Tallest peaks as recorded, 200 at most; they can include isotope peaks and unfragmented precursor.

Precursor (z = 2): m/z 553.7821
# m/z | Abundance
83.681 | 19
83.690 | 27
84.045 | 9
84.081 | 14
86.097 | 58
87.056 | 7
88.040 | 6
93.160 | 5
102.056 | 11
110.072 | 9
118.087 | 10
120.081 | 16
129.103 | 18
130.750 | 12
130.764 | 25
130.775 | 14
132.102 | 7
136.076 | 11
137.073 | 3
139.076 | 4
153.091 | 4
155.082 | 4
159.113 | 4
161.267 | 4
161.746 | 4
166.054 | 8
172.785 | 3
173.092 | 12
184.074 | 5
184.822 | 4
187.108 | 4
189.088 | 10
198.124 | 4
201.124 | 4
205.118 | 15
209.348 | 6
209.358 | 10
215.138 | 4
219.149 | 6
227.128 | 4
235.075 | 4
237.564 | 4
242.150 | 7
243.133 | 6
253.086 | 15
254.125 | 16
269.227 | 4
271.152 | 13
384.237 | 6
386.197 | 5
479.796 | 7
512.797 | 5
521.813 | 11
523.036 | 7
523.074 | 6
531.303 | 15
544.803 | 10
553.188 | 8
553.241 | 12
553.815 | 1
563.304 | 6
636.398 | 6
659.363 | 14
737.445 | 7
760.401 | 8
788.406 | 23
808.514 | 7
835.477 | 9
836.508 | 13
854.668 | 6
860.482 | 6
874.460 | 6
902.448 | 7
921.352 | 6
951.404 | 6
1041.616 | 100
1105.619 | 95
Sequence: NRLFQENSV
Reliability: 99%
PTMs: none
Molecular formula: C47H75N15O16
Monoisotopic mass: 1105.5516 Da
Intensity explained: 26%
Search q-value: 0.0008
Protein match: Renin receptor (ATP6AP2, O75787)
Residues: 156-164
Neutral mass: 1105.550 Da
Order not fixed by the main ion series: N1-R2
Fragment ions:
- 86.097: imm. L/I
- 788.406: b(6)
- 120.081: imm. F
- 254.125: b(2)-NH3
- 531.303: b(4)
- 205.118: y(2)
- 659.363: b(5)
- 271.152: b(2)
- 102.056: imm. E
- 118.087: y(1)
- 84.045: imm. E-H2O
- 902.448: b(7)
- 87.056: a(1)
- 384.237: b(3)
- 386.197: b(6)-NH3 2+
- 187.108: y(2)-H2O

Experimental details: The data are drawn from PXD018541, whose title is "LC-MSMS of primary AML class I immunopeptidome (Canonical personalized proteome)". Organism(s): Homo sapiens. Recorded for this sample: material: leukemic blasts; clinical group: acute myeloid leukemia; extract: MHC class I peptides. The analysis was done without digesting the sample with a protease. What were the spectra measured on? Q Exactive HF.